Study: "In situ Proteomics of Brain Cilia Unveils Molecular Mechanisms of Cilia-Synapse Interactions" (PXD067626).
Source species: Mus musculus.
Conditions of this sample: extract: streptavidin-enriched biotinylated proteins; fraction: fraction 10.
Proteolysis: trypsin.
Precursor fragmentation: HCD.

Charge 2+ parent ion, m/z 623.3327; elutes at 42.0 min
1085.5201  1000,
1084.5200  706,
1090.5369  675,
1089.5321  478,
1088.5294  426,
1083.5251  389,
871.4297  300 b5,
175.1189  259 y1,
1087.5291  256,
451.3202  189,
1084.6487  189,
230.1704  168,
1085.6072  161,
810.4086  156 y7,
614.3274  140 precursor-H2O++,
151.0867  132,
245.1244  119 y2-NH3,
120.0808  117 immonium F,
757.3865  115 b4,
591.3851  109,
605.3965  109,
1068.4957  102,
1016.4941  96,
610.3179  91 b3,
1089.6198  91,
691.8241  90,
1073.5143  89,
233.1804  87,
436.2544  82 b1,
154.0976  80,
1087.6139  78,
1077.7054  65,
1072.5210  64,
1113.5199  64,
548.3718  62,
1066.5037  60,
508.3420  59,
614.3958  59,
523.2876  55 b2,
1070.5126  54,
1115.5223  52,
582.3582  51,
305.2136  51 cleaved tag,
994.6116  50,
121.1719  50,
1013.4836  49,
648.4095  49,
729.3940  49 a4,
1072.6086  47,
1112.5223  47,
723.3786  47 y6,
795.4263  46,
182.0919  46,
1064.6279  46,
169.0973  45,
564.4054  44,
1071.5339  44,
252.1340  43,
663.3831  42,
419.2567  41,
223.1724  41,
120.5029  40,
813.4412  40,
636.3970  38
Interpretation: [TMTpro]-MSSFNLSR (near certain, 99%)
Chemical formula: C47[13C]7H89N13[15N]2O16S
Monoisotopic mass: 1244.6508 Da
Explained intensity: 18%
Measured neutral mass: 1244.651 Da